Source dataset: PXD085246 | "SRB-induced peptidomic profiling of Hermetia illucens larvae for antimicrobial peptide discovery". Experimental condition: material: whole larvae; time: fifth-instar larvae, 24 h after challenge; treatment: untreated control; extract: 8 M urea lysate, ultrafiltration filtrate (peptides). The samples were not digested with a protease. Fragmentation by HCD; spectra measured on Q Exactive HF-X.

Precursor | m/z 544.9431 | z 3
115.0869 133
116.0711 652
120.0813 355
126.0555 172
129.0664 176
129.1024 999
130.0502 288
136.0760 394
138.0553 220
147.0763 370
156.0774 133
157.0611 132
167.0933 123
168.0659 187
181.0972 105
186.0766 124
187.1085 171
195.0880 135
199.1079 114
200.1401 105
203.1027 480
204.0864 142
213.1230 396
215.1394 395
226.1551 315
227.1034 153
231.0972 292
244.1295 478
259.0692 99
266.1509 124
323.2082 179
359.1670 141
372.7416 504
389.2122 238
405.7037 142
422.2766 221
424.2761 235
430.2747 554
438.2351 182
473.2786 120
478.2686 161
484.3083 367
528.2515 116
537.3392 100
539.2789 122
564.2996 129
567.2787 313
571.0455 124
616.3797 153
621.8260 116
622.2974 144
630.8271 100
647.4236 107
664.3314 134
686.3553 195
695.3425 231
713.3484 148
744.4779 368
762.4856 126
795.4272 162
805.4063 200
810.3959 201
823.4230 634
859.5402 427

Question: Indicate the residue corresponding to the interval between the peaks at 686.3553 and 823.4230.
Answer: The spacing comes out at 137.0677. That corresponds to histidine (H), residue mass 137.0589.

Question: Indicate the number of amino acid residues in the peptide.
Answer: Its length is 13 residues.

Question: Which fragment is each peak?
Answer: 147.0763 (y1 +Q), 244.1295 (y2 +P), 713.3484 (y6), 810.3959 (y7 +P), 405.7037 (y7^2), 686.3553 (b5), 823.4230 (b6 +H), 630.8271 (b10^2), 695.3425 (b11^2 +E), 129.0664 (y1-H2O), 130.0502 (y1-NH3), 227.1034 (y2-NH3), 805.4063 (b6-H2O), 564.2996 (b9-H2O^2), 621.8260 (b10-H2O^2), 795.4272 (a6), 323.2082 (int PPK), 438.2351 (int PPKD), 567.2787 (int PPKDE), 664.3314 (int PPKDEP)

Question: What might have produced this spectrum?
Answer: EWIRTHPPKDEPQ, very strong

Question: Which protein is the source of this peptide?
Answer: Uncharacterized protein (HERILL_LOCUS5470, A0A7R8UKM0), residues 106 to 118.

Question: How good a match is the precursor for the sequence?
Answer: The calculated value is m/z 544.9425, and the resulting error is +1.1 ppm.